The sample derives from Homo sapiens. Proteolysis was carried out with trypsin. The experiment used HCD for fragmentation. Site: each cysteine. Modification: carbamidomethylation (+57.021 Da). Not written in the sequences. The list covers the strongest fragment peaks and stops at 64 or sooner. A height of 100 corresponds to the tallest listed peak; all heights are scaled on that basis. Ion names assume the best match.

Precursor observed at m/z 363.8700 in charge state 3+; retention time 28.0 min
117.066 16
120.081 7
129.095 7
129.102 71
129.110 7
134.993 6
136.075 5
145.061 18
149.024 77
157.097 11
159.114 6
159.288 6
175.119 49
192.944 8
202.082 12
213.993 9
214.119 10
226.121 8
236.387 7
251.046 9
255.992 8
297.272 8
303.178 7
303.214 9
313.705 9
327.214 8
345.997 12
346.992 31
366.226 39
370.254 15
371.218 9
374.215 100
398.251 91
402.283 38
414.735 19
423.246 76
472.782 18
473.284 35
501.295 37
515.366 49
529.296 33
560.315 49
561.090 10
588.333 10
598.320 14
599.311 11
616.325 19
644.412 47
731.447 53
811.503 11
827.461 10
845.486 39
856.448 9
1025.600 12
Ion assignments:
mz,ion
175.119,y1 +R
303.214,y2 +K
402.283,y3 +V
515.366,y4 +L
644.412,y5 +E
731.447,y6 +S
366.226,y6(2+)
845.486,y7 +N
423.246,y7(2+)
472.782,y8(2+) +V
501.295,y9(2+) +G
145.061,b2 +SG
313.705,y5-H2O(2+)
414.735,y7-NH3(2+)
226.121,b3-H2O
117.066,a2
129.102,internal GV-CO
157.097,internal GV
202.082,internal NS
214.119,internal VN
473.284,y8(2+) 13C
Candidate: SGVNSELVKR as its M+1 isotope
Assignment confidence: 90%
Mods: none
Matched intensity: 51%
Cleavages seen: 9 of 9
Observed mass: 1088.588 Da (M+1 peak)